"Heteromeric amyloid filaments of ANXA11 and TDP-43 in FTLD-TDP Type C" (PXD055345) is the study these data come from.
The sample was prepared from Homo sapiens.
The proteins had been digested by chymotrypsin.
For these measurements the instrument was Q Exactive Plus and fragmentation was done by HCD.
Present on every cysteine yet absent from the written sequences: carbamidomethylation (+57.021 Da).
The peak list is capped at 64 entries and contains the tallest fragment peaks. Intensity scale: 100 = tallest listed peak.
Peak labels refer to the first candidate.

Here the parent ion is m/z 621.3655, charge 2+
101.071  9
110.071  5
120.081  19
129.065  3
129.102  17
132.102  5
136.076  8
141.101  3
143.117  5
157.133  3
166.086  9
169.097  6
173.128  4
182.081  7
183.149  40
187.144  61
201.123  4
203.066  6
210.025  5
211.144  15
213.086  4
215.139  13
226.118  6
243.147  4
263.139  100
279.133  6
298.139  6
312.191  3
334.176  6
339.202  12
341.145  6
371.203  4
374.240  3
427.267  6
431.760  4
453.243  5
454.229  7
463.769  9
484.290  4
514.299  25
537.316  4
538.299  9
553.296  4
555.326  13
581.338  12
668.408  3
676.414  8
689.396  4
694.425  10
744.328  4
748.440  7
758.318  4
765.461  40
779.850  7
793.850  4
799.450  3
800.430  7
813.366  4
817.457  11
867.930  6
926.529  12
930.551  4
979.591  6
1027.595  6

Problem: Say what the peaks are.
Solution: 166.086 -> y1, 263.139 -> y2, 334.176 -> y3, 689.396 -> y6, 817.457 -> y7, 1027.595 -> y9, 514.299 -> y9++, 215.139 -> b2, 312.191 -> b3, 979.591 -> b9, 800.430 -> y7-NH3, 187.144 -> a2, 141.101 -> AP-CO internal, 169.097 -> AP internal, 183.149 -> LP-CO internal, 211.144 -> LP internal, 243.147 -> NK internal, 339.202 -> PIQ internal, 371.203 -> QNK internal, 427.267 -> NKLA internal, 453.243 -> PIQN internal, 484.290 -> IQNK internal, 581.338 -> PIQNK internal, 694.425 -> PIQNKL internal, 101.071 -> imm Q, 120.081 -> imm F

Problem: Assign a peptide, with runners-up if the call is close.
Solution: TLPIQNKLAPF
Match confidence: high

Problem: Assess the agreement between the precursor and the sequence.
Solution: By calculation the m/z is 621.3663, which means an error of -1.2 ppm.

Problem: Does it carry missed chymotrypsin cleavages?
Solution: The sequence shows 1: after L8.